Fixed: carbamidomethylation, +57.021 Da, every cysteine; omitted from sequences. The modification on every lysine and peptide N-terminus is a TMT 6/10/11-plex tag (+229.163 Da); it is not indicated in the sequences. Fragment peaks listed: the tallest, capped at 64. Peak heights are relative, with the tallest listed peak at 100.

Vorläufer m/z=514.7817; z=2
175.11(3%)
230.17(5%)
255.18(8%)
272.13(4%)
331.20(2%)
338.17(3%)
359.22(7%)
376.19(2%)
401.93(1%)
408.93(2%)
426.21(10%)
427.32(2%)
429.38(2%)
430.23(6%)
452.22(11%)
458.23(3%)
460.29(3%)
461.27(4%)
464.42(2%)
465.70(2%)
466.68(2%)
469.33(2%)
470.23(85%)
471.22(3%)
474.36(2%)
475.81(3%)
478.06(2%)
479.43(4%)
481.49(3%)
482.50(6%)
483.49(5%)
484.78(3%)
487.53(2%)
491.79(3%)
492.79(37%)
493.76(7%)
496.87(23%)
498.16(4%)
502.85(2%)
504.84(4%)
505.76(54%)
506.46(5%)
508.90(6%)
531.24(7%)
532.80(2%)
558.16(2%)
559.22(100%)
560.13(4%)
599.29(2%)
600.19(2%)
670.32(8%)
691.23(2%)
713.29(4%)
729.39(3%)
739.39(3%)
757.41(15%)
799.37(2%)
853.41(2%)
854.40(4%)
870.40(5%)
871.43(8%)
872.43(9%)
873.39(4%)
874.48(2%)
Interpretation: EAEPTPR, 0.95
Mods: only the fixed ones | Calculated mass: 1027.5501 Da | Share of listed intensity explained: 62% | Backbone bonds with an ion: 5 of 6 | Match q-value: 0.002 | Protein match: Ubiquitin carboxyl-terminal hydrolase 39 (Usp39, A6IAA2) | Species: Rattus norvegicus | Measured neutral mass: 1027.549 Da | Order not fixed by the main ion series: P4-T5
Assigned peaks:
175.11: y1
255.18: y2-17
272.13: y2
331.20: a1
359.22: b1
430.23: b2
452.22: y4-18
470.23: y4
471.22: y4 isotope
505.76: p-18(2+)
531.24: a3
559.22: b3
560.13: b3 isotope
599.29: y5
670.32: y6
729.39: a5
739.39: b5-18
757.41: b5
854.40: b6

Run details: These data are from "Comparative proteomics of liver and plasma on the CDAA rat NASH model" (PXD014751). The specimen is from Rattus norvegicus. Experimental condition: strain: Han Wistar (RjHan:WI); time: 12 weeks on diet; diet: CDAA and CSAA animals mixed in one TMT plex. The proteins had been digested by trypsin. Instrument: Orbitrap Fusion Lumos; fragmentation: CID. Low-resolution MS/MS; allow 0.5 m/z on fragment masses.